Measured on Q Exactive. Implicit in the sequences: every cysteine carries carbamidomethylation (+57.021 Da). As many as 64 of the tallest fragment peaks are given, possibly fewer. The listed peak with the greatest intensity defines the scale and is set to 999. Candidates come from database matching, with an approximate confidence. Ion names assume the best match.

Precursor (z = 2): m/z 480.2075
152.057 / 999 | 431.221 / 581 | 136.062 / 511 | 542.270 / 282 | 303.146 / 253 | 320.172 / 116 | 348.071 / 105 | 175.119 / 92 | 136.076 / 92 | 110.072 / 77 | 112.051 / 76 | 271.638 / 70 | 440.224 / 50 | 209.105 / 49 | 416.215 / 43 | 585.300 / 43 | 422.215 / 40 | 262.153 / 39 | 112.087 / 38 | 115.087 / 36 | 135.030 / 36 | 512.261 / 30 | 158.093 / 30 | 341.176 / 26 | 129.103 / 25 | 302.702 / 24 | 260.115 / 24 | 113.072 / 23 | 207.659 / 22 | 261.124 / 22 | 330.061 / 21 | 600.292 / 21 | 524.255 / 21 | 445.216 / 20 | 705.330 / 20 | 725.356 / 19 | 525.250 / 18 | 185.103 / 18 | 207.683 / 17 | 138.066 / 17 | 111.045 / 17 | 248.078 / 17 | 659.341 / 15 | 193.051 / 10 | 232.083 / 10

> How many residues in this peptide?
Length: 8 residues.

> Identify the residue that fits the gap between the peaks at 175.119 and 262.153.
A difference of 87.034 is observed; it matches serine (S), residue mass 87.032.

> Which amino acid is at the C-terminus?
R (arginine).

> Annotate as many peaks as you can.
175.119 y1; 262.153 y2; 320.172 b2; 158.093 y1-NH3; 445.216 y5-H3PO4; 542.270 y6-H3PO4; 271.638 y6-H3PO4^2+; 303.146 b2-NH3; 600.292 b6-H3PO4; 431.221 prec-H3PO4^2+; 112.087 R-NH3 immonium; 136.076 Y immonium

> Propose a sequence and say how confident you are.
YRPGGS[Phospho]SR 90% / YRPGGSS[Phospho]R 5%
Localization is not certain.

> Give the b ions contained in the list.
b2.

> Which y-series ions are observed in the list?
y1 and y2.

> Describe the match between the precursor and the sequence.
-1.8 ppm, based on a calculated m/z of 480.2084.